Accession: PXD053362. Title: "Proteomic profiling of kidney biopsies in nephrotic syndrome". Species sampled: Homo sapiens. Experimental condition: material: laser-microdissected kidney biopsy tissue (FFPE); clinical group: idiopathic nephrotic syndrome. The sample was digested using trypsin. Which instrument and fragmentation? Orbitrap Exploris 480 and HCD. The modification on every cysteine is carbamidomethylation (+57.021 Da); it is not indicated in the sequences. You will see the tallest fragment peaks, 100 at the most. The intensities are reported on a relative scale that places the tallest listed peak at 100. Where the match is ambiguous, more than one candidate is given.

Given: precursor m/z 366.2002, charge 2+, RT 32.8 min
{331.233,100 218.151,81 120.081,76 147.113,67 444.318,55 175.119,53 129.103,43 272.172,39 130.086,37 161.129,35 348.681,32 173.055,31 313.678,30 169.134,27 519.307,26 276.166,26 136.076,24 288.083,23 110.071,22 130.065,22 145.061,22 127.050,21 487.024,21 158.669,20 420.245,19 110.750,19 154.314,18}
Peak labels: [(147.113, "y1 +K"), (218.151, "y2 +A"), (331.233, "y3 +L"), (444.318, "y4 +I"), (288.083, "b3 +DDG"), (129.103, "y1-H2O"), (130.086, "y1-NH3")]
Top candidate: DDGILAK
How sure: 95%
PTMs: none | Elemental formula: C31H54N8O12 | Calculated monoisotopic mass: 730.3861 Da | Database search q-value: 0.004 | Measured neutral mass: 730.386 Da | Peptide ends: one end was not made by the enzyme | Order not shown by the fragments: D1-G3